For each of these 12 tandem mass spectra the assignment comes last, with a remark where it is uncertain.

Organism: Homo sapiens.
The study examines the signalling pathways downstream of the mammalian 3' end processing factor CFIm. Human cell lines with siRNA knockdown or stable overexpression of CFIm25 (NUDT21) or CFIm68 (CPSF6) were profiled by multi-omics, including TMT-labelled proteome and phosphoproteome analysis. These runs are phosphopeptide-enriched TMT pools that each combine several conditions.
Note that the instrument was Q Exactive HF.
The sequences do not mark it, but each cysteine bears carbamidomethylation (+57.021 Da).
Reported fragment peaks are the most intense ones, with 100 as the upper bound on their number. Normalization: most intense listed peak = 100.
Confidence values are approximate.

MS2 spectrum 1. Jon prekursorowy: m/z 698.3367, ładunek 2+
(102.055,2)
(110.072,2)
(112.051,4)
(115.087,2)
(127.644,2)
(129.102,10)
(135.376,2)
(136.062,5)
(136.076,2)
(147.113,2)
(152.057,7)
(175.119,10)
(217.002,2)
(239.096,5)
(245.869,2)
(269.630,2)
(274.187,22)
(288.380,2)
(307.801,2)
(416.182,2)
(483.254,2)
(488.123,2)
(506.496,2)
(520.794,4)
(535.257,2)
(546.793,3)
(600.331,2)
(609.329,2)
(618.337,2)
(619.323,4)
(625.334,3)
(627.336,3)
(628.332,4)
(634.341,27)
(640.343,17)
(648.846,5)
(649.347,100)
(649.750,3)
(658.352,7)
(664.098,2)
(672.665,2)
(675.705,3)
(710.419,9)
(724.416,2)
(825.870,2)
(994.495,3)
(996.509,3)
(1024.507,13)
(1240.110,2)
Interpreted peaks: none made
Best match: unidentified

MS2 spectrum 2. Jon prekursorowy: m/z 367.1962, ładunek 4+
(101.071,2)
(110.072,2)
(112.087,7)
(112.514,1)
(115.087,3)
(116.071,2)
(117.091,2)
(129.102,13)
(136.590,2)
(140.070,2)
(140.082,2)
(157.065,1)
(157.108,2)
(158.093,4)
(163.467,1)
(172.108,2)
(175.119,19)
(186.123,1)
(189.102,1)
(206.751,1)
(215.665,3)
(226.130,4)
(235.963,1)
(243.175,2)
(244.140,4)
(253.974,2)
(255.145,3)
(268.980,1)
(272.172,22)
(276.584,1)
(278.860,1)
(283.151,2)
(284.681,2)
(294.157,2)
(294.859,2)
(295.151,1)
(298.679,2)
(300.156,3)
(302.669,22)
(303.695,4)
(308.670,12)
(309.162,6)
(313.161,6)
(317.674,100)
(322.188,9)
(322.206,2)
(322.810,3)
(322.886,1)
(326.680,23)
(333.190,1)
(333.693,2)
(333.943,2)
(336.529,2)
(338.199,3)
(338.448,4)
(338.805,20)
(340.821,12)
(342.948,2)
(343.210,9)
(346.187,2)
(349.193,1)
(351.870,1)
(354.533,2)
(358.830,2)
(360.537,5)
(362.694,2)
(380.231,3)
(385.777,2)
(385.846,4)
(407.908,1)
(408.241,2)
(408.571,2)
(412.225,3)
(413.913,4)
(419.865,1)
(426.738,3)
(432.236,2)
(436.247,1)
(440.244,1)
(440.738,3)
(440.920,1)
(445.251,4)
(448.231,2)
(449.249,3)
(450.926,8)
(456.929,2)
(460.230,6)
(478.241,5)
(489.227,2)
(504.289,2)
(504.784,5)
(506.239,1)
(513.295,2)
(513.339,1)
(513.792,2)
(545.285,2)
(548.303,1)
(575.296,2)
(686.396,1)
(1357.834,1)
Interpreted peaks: none made
Best match: not identified

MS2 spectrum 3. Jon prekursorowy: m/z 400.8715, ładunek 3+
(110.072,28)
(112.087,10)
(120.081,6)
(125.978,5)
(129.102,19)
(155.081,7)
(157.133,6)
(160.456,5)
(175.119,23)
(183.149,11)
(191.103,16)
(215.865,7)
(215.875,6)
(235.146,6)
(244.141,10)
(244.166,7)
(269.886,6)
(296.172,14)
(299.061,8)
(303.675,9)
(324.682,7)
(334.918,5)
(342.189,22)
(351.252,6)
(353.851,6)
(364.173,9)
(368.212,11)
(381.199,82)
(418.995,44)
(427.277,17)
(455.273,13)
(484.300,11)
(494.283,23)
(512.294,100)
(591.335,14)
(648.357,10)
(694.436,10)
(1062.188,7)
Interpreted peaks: 175.119 y1 +R; 342.189 b3 +RQG; 455.273 b4 +L; 512.294 b5 +G; 244.141 y2-H3PO4; 381.199 y3-H3PO4; 191.103 y3-H3PO4++; 648.357 y6-H3PO4; 324.682 y6-H3PO4++; 494.283 b5-H2O; 591.335 b6-H2O; 296.172 b6-H2O++; 427.277 a4; 484.300 a5; 368.212 precursor-H3PO4+++; 155.081 int. GP; 110.072 Imm-H; 112.087 Imm-R-NH3
Best match: RQGLGPIHS[Phospho]R
How sure: 0.99

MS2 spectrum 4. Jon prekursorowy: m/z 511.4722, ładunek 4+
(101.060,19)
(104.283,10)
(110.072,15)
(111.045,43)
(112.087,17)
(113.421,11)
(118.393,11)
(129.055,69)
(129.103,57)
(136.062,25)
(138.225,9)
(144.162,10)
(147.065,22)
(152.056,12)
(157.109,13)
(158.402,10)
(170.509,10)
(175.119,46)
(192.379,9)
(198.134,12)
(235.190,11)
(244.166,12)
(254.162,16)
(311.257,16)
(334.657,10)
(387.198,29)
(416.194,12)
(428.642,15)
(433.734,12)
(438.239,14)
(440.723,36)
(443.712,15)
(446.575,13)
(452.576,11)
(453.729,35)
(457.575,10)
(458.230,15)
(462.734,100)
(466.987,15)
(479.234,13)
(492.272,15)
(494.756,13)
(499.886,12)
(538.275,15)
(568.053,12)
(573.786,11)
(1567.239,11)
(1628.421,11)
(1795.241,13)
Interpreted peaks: none made
Best match: unknown

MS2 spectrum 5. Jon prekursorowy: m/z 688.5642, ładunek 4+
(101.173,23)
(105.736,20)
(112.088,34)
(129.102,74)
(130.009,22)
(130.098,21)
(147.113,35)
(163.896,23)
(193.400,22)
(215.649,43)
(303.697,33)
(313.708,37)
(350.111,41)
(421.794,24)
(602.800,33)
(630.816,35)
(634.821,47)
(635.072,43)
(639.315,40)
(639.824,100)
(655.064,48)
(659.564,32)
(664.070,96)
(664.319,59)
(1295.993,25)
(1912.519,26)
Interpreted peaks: none made
Best match: unknown

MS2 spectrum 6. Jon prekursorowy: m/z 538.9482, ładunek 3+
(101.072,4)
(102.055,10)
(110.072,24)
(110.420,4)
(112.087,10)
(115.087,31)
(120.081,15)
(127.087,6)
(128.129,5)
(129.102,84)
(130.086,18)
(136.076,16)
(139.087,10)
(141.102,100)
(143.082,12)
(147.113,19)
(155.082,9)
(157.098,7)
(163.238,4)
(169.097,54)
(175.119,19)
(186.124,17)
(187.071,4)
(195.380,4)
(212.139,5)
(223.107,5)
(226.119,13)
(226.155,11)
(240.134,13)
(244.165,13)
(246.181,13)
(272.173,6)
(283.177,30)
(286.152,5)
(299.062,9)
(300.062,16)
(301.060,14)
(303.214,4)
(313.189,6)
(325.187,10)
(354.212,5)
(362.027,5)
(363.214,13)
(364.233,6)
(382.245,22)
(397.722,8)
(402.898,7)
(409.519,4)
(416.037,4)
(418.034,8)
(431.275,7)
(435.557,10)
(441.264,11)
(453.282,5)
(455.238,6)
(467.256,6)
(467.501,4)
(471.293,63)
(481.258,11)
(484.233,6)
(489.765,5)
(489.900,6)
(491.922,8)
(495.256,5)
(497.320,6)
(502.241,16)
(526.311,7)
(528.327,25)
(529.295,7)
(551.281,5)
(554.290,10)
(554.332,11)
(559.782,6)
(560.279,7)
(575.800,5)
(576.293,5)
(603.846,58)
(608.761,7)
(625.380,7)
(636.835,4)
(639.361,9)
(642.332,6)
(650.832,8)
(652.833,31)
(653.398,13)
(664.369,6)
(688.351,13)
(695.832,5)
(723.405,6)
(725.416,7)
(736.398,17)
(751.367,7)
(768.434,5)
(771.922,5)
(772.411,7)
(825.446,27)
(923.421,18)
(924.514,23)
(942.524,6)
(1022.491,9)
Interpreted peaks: 147.113 y1 +K; 246.181 y2 +V; 471.293 y4 +PQ; 923.421 y8; 1022.491 y9 +V; 575.800 y10++ +K; 652.833 y12++ +PG; 688.351 y13++ +A; 143.082 b2 +AA; 240.134 b3 +P; 129.102 y1-H2O; 130.086 y1-NH3; 453.282 y4-H2O; 554.332 y5-H3PO4; 653.398 y6-H3PO4; 825.446 y8-H3PO4; 924.514 y9-H3PO4; 603.846 y12-H3PO4++; 639.361 y13-H3PO4++; 723.405 y15-H3PO4++; 115.087 a2; 212.139 a3; 226.119 int. APG; 283.177 int. PGK; 325.187 int. PQV; 354.212 int. APGK; 382.245 int. PGKV; 554.290 int. PGKVGD; 101.072 Imm-Q; 576.293 y10++ 13C
Best match: AAPAPGKVGDVT[Phospho]PQVK
How sure: 0.99

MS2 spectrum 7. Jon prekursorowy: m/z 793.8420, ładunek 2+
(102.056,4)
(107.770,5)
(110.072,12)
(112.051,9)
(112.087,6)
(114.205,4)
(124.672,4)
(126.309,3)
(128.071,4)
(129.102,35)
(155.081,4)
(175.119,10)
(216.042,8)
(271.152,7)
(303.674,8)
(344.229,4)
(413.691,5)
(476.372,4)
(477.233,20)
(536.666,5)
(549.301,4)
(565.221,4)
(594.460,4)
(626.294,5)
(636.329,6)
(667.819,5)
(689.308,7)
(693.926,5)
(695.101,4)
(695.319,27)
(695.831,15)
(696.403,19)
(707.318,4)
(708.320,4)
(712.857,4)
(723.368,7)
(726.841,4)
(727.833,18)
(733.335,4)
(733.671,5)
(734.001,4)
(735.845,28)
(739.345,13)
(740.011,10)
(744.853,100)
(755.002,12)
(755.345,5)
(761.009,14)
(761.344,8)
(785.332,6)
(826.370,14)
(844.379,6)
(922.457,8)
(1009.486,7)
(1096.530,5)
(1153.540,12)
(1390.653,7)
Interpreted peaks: none made
Best match: no peptide assigned

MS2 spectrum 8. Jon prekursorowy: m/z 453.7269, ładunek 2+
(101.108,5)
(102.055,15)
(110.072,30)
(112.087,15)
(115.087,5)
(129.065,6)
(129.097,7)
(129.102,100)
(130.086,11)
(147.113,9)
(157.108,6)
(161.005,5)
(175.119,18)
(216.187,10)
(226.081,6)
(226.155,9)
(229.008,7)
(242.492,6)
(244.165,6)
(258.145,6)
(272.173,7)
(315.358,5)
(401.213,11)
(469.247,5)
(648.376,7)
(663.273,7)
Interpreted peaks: none made
Best match: no peptide assigned

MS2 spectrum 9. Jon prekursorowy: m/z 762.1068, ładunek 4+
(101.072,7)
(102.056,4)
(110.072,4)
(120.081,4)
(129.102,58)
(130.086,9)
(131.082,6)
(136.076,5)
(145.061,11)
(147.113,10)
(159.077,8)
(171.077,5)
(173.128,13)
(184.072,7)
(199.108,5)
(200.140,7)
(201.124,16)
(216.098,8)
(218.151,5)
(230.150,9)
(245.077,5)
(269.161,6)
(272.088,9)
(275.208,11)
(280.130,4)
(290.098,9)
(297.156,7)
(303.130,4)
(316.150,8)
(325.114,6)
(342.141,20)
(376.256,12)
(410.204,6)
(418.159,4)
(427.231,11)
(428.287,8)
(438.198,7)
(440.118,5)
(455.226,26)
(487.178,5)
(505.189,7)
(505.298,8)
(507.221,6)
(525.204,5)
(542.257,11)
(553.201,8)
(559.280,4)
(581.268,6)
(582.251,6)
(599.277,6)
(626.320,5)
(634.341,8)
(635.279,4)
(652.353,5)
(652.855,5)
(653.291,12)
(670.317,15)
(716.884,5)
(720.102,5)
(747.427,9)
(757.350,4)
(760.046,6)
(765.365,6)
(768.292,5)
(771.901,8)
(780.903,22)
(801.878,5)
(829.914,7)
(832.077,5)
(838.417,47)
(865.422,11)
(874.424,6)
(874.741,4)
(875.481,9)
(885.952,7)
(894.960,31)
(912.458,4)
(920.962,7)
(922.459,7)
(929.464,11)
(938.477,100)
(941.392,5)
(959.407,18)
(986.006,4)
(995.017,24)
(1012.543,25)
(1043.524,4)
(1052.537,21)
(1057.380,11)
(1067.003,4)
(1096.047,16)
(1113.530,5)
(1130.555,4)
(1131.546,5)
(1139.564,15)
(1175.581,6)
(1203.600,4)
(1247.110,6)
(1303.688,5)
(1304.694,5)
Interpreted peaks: 147.113 y1 +K; 275.208 y2 +K; 376.256 y3 +T; 505.298 y4 +E; 634.341 y5 +E; 747.427 y6 +L; 875.481 y7 +Q; 1012.543 y8 +H; 652.353 y10++ +YK; 780.903 y12++ +EQ; 838.417 y13++ +D; 559.280 y13+++; 894.960 y14++ +L; 938.477 y15++ +S; 995.017 y16++ +I; 1052.537 y17++ +D; 1096.047 y18++ +S; 1139.564 y19++ +S; 760.046 y19+++; 1203.600 y21++ +GA; 1247.110 y22++ +S; 159.077 b2 +TG; 440.118 b4 +S[Phospho]N; 553.201 b5 +I; 768.292 b8 +SGA; 1057.380 b11 +SSD; 129.102 y1-H2O; 130.086 y1-NH3; 771.901 y12-H2O++; 885.952 y14-H2O++; 929.464 y15-H2O++; 986.006 y16-H2O++; 1043.524 y17-H2O++; 1130.555 y19-H2O++; 342.141 b4-H3PO4; 455.226 b5-H3PO4; 542.257 b6-H3PO4; 599.277 b7-H3PO4; 670.317 b8-H3PO4; 757.350 b9-H3PO4; 959.407 b11-H3PO4; 131.082 a2; 525.204 a5; 145.061 int. SG; 173.128 int. IS-CO; 201.124 int. IS; 216.098 int. SGA; 230.150 int. TK; 245.077 int. DE; 272.088 int. SSD-H2O; 290.098 int. SSD; 303.130 int. SGAS; 316.150 int. SDI; 101.072 Imm-Q; 102.056 Imm-E; 110.072 Imm-H; 136.076 Imm-Y; 652.855 y10++ 13C
Best match: TGS[Phospho]NISGASSDISLDEQYKHQLEETKK
How sure: 0.90
Next best: T[Phospho]GSNISGASSDISLDEQYKHQLEETKK (prob. 0.10)
The fragments leave the site open.

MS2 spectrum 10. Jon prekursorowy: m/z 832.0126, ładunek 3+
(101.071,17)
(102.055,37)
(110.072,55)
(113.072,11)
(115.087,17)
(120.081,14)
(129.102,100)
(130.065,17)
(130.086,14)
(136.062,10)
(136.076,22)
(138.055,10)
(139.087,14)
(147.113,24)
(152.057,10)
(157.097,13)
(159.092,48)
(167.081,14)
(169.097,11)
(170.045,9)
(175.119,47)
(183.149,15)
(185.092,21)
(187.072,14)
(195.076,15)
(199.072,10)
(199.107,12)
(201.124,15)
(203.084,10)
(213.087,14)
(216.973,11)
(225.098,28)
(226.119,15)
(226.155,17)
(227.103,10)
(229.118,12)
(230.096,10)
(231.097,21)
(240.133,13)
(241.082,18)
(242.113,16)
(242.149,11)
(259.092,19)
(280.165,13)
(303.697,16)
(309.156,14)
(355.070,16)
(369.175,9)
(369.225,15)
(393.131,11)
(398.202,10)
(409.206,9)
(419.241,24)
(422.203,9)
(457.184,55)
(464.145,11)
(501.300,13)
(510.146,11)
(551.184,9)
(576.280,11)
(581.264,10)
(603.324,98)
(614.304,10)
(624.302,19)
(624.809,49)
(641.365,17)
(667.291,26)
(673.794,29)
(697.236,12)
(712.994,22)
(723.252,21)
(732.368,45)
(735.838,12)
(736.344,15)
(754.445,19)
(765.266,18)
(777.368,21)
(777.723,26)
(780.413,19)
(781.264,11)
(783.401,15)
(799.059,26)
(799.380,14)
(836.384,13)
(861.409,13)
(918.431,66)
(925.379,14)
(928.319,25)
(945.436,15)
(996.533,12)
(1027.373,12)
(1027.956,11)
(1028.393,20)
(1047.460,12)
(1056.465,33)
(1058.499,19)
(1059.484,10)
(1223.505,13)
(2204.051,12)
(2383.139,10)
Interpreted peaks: none made
Best match: no reliable match

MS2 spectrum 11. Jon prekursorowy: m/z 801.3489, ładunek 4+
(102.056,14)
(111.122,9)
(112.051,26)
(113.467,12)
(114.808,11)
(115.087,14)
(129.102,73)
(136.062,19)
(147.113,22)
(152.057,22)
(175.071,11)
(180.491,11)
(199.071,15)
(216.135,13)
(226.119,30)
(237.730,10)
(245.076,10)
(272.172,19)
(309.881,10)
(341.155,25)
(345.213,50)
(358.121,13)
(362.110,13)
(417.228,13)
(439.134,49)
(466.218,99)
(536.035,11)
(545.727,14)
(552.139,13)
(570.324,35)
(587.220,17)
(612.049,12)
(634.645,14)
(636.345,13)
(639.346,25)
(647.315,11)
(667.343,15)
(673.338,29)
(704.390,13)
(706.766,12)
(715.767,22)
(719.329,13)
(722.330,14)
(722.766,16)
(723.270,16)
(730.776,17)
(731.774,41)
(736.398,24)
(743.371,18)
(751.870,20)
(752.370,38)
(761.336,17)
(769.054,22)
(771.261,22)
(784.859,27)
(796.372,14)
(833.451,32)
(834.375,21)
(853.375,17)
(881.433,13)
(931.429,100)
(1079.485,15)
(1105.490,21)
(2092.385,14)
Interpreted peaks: none made
Best match: not identified

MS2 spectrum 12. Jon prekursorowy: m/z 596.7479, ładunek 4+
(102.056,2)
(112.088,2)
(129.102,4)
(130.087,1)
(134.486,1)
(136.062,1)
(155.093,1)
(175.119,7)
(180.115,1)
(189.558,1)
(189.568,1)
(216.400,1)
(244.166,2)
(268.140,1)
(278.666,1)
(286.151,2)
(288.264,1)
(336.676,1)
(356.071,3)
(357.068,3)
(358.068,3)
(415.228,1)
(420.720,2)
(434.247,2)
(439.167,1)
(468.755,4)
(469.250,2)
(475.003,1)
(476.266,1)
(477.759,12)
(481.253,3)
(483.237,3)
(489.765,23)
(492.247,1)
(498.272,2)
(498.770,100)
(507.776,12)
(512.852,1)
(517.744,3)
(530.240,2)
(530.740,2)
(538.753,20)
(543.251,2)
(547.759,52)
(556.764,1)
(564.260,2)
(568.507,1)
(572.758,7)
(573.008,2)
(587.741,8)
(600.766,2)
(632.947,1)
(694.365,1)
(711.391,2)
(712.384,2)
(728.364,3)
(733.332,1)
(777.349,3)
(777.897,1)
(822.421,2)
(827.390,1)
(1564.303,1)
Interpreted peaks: none made
Best match: unknown